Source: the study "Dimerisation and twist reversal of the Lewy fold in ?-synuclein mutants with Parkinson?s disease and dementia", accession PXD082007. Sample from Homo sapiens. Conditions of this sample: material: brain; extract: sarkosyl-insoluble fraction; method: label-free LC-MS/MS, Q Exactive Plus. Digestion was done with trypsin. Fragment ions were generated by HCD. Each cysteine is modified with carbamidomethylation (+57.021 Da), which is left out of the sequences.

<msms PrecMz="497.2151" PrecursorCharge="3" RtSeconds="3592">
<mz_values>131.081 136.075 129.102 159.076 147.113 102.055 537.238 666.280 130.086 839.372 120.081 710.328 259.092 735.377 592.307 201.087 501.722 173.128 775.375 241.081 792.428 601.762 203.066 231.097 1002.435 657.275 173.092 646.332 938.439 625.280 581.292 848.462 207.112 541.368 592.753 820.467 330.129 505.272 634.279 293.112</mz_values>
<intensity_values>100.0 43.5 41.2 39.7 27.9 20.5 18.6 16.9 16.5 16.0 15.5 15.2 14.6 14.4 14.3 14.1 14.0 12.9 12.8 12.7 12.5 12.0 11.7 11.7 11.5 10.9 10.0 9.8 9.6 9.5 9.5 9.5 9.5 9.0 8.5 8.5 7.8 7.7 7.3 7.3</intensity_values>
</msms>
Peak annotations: 131.081 -> a(2) | 136.075 -> imm(Y) | 129.102 -> y(1)-H2O | 159.076 -> b(2) | 147.113 -> y(1) | 102.055 -> imm(E) | 537.238 -> y(8)^2 | 666.280 -> y(10)^2 | 130.086 -> y(1)-NH3 | 839.372 -> y(6) | 710.328 -> y(5) | 259.092 -> internal EE | 201.087 -> internal AE | 501.722 -> y(7)^2 | 775.375 -> y(6)-CH4SO | 241.081 -> internal EE-H2O | 601.762 -> y(9)^2 | 231.097 -> internal EE-CO | 1002.435 -> y(7) | 657.275 -> y(10)-H2O^2 | 173.092 -> internal AE-CO | 646.332 -> y(5)-CH4SO | 938.439 -> y(7)-CH4SO | 581.292 -> y(4) | 592.753 -> y(9)-H2O^2 | 330.129 -> internal AEE | 634.279 -> y(10)-CH4SO^2 | 293.112 -> internal YE
Match: SAEEAYEEM[Oxidation]MRK
Probability: 65%
Also possible: SAEEAYEEMM[Oxidation]RK [35%]
The doubt is over which residue is modified.